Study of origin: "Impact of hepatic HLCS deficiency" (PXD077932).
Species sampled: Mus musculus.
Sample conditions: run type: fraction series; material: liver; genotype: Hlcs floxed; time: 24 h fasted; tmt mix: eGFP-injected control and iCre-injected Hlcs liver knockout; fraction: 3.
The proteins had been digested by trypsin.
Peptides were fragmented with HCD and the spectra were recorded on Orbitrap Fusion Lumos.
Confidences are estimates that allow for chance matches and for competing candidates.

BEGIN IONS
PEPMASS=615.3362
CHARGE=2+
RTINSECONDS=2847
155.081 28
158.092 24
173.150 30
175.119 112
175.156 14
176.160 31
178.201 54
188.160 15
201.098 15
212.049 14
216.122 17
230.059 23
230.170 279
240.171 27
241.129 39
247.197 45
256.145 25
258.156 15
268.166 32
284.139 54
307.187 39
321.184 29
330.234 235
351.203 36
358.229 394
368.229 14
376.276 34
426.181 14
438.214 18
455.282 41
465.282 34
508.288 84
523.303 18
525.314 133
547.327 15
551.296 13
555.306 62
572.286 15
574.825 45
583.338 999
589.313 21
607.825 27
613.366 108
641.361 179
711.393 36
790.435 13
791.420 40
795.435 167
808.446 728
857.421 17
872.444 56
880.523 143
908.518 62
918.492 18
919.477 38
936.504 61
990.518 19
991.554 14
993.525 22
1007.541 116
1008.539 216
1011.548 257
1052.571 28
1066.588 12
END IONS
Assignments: 158.092 -> y1-NH3+; 175.119 -> y1+; 230.170 -> intact tag; 258.156 -> y2-CH4SO+; 268.166 -> internal PGI; 330.234 -> a1+; 358.229 -> b1+; 438.214 -> internal PWPG; 455.282 -> b2+; 525.314 -> y5-CH4SO+; 551.296 -> internal PWPGI; 572.286 -> y5-NH3+; 583.338 -> p-CH4SO++; 589.313 -> y5+; 613.366 -> a3+; 641.361 -> b3+; 711.393 -> y6-CH4SO+; 795.435 -> b5+; 808.446 -> y7-CH4SO+; 872.444 -> y7+; 880.523 -> a6+; 908.518 -> b6+; 991.554 -> b7-CH4SO+
Proposed peptide: [TMT6plex]-QPWPGIM[Oxidation]R
Confidence: 99%
Next best: nothing close
Modified residues: a TMT 6/10/11-plex tag on the N-terminus and oxidation on M7
Elemental formula: C53[13C]4H89N14[15N]O13S
Theoretical neutral mass: 1228.6590 Da
Backbone bonds with an ion: 6 of 7